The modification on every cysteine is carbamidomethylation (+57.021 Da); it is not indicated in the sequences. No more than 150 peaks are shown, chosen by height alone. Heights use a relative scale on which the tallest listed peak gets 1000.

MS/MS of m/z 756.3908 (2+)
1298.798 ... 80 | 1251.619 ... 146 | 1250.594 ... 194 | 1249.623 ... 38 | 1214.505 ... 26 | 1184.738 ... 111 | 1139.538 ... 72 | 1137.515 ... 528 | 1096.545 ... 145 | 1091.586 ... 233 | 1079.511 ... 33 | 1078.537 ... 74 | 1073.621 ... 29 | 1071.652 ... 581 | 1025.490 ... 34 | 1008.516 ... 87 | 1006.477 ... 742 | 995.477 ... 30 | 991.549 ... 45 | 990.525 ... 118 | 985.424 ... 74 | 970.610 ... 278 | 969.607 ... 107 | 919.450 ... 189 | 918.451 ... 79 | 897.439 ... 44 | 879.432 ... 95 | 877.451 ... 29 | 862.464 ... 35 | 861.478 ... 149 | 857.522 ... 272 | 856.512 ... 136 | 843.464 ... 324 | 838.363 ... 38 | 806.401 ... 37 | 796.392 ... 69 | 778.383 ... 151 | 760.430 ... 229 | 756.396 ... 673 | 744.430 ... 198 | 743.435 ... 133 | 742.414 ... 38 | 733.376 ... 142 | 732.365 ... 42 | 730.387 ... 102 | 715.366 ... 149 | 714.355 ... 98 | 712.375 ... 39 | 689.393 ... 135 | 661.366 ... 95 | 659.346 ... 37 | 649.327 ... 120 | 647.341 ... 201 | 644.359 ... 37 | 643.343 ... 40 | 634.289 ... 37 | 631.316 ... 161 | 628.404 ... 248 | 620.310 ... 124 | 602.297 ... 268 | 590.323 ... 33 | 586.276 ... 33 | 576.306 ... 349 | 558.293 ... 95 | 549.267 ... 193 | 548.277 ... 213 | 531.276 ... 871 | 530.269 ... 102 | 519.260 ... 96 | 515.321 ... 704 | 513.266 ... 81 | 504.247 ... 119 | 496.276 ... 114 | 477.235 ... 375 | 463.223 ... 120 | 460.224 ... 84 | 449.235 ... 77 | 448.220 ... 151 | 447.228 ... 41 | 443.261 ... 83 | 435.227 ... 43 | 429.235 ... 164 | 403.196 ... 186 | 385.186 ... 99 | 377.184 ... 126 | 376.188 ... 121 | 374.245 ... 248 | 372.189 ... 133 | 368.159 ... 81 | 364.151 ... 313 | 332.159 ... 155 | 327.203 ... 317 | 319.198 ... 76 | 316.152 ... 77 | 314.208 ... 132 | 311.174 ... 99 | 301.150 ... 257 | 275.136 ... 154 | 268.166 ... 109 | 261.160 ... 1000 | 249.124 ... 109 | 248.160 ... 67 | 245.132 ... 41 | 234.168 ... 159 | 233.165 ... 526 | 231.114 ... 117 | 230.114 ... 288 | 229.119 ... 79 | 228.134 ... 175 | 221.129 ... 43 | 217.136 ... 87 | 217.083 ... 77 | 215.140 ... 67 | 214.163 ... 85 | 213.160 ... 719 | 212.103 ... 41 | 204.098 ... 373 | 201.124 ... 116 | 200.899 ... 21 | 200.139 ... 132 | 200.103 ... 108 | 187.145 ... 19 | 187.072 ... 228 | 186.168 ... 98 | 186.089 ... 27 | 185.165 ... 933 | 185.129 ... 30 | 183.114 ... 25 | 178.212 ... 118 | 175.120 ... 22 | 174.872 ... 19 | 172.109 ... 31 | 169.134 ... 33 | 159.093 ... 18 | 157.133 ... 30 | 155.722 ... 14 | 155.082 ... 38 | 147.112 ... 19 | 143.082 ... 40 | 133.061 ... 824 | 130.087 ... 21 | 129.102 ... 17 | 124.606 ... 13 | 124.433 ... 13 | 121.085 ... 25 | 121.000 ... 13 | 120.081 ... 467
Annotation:
133.061	y1 +N
204.098	y2 +A
275.136	y3 +A
403.196	y4 +Q
504.247	y5 +T
213.160	b2 +IV
314.208	b3 +T
429.235	b4 +D
576.306	b5 +F
689.393	b6 +L
760.430	b7 +A
861.478	b8 +T
186.089	y2-18
187.072	y2-17
385.186	y4-18
634.289	y6-17
919.450	y9-17
558.293	b5-18
742.414	b7-18
843.464	b8-18
990.525	b9-18
1091.586	b10-18
185.165	a2
756.396	parent^2+
301.150	int TQA
316.152	int VTD
364.151	int TDF
372.189	int TQAA
376.188	int DFL
377.184	int FTQ
447.228	int DFLA
448.220	int FTQA
463.223	int VTDF
477.235	int TDFL
120.081	immonium F
121.085	immonium F M+1
186.168	a2 M+1
214.163	b2 M+1
Best candidate: IVTDFLATFTQAAN 99%
PTMs: none | Formula: C69H106N16O22 | Mass error: +0.2 ppm | Share of listed intensity explained: 38% | Bond coverage: 12 of 13 | Source protein: ATP synthase subunit alpha (LOC113507229, A0A7E5WZM0) | Taxon: Trichoplusia ni | Residues whose order the peaks leave open: I1-V2

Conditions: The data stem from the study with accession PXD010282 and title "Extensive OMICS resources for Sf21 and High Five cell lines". The study's record names Spodoptera frugiperda and Trichoplusia ni. The digest was prepared with trypsin. Multiply charged fragments may be listed at their singly charged m/z, since the data were charge-deconvoluted.